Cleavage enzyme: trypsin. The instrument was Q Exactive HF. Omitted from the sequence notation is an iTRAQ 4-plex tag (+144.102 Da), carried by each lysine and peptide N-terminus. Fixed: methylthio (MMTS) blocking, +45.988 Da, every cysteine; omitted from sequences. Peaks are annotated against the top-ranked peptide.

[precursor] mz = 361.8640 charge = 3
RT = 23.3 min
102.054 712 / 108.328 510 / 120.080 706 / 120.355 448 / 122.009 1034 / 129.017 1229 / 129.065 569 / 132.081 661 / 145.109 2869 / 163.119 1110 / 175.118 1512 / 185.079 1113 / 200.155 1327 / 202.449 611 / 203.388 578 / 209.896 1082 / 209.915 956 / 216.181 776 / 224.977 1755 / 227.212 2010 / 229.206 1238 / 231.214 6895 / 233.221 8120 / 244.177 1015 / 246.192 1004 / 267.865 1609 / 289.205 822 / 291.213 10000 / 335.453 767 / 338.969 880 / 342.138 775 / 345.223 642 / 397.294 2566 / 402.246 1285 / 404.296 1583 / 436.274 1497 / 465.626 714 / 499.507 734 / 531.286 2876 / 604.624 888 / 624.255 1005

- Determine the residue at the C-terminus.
  That is lysine (K).

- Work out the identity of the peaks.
  291.21 y1, 404.30 y2, 244.18 b1, 345.22 b2, 402.25 b3, 531.29 b4, 216.18 a1, 102.05 imm(E), 145.11 intact tag

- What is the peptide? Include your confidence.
  1. VTGECIK (confidence 0.98)

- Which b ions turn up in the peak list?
  b1, b2, b3 and b4.

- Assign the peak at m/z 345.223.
  The ion observed at m/z 345.223 is b2. It represents the first 2 residues (VT), charge 1+.